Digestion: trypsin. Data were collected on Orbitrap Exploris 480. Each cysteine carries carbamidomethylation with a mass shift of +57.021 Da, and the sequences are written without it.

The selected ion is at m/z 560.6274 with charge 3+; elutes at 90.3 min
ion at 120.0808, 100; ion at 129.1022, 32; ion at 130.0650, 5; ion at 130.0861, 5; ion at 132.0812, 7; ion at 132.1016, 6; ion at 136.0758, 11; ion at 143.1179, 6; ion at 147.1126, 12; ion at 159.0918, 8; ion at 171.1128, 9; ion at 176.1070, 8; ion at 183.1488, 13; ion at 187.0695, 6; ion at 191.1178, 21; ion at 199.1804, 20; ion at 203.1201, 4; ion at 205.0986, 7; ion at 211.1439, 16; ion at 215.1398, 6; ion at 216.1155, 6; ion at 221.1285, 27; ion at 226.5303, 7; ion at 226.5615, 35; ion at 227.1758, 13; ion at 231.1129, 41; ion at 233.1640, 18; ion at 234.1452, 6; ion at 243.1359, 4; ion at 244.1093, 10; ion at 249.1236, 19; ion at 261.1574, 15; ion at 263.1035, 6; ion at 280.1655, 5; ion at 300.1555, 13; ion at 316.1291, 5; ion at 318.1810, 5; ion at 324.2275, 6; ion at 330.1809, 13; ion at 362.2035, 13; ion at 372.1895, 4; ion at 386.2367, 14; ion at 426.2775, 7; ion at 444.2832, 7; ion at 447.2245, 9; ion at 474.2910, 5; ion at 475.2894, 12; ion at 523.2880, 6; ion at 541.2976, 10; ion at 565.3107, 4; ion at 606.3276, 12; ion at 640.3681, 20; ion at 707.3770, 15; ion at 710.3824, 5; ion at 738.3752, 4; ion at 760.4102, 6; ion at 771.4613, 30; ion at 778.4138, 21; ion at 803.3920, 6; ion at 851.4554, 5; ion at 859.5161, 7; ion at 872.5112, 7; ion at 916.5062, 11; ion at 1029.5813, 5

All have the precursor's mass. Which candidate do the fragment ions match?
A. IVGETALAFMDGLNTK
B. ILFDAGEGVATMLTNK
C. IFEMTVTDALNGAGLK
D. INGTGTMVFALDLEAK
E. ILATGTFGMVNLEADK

ILFDAGEGVATMLTNK, listed as B.

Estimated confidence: confident
Peaks accounted for:
ion	m/z
immonium F	120.0808
y1-H2O	129.1022
y7	778.4138
a2	199.1804
y2	261.1574
y6	707.3770
b2	227.1758
y3	362.2035
y4	475.2894
y5	606.3276
y1	147.1126
internal LFDA	447.2245
y7-H2O	760.4102
b8	803.3920
y1-NH3	130.0861